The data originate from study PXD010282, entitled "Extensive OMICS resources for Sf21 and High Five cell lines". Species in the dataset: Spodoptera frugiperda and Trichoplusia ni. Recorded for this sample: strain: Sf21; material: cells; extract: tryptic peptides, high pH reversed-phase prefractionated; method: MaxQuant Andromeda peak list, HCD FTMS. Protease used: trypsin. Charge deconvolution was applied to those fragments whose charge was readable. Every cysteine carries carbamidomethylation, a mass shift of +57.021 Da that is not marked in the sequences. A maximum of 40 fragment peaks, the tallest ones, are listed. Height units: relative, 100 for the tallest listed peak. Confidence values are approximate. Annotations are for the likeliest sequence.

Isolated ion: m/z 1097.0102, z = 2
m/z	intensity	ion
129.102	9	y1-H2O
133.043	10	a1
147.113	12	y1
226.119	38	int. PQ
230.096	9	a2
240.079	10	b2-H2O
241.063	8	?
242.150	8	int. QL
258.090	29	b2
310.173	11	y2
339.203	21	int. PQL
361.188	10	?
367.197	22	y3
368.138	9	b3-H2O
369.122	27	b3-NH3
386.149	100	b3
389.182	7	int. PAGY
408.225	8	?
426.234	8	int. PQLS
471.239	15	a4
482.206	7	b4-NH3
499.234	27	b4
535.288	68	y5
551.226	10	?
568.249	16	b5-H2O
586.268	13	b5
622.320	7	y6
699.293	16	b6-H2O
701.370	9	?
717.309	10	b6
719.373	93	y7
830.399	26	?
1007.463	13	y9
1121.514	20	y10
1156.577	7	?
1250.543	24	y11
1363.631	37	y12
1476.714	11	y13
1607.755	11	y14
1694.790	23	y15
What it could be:
#1 CPQLSMILENCQPSPAGYK: 99%
Modifications: only the fixed ones
Monoisotopic mass: 2192.0064 Da
Mass error: -0.3 ppm
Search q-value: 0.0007